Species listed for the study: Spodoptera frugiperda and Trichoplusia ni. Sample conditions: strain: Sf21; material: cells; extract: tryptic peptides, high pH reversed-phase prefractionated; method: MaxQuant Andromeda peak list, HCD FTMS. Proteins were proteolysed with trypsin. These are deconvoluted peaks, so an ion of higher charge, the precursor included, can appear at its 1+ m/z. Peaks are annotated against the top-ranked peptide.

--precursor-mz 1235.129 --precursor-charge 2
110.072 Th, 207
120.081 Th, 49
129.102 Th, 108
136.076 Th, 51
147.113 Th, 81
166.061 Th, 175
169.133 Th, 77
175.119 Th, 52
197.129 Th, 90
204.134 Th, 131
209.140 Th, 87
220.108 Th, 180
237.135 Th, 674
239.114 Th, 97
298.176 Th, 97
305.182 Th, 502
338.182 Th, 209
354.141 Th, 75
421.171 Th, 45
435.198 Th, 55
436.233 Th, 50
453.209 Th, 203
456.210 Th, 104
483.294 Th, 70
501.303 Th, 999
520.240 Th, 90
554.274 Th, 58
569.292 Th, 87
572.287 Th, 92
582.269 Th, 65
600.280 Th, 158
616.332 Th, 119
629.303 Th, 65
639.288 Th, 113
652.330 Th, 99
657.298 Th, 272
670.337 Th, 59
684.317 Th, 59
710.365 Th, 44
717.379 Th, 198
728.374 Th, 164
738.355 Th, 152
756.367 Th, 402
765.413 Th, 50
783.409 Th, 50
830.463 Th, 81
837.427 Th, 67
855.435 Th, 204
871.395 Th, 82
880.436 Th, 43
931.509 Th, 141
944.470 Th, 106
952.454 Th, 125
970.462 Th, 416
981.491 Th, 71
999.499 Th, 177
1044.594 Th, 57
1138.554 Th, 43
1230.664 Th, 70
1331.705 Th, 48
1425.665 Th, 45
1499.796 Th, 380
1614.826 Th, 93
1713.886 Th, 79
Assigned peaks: 501.303 y5, 237.135 b2, 305.182 y3, 970.462 b9, 756.367 b7, 1499.796 y15, 657.298 b6, 338.182 b3, 110.072 Imm-H, 855.435 b8, 453.209 b4, 717.379 y7, 728.374 a7, 600.280 b5, 738.355 b7-H2O, 931.509 y9, 204.134 y2, 952.454 b9-H2O, 616.332 y6, 639.288 b6-H2O, 129.102 y1-H2O, 456.210 internal-PATGE, 239.114 internal-HT, 298.176 internal-PVT, 1614.826 y16, 572.287 a5, 197.129 internal-PV, 569.292 internal-PATGEI, 209.140 a2, 147.113 y1, 830.463 y8, 1713.886 y17, 169.133 internal-PV-CO, 354.141 internal-HTD, 1230.664 y12, 483.294 y5-H2O, 837.427 b8-H2O, 629.303 a6, 582.269 b5-H2O, 1044.594 y10, 435.198 b4-H2O, 120.081 Imm-F, 1331.705 y13, 421.171 internal-TDFG, 1425.665 b14, 1138.554 b11
Top hit: VHTDFGVVDPATGEITITDPVTGK - confident, 99%
Modified residues: none
Molecular formula: C109H173N27O38
Intensity explained: 84%
Bond coverage: 19 of 23
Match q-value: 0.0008
Protein: SFRICE_024780 (SFRICE_024780, A0A2H1VKN9)
Protein positions: 1169-1192
Protein's organism: Spodoptera frugiperda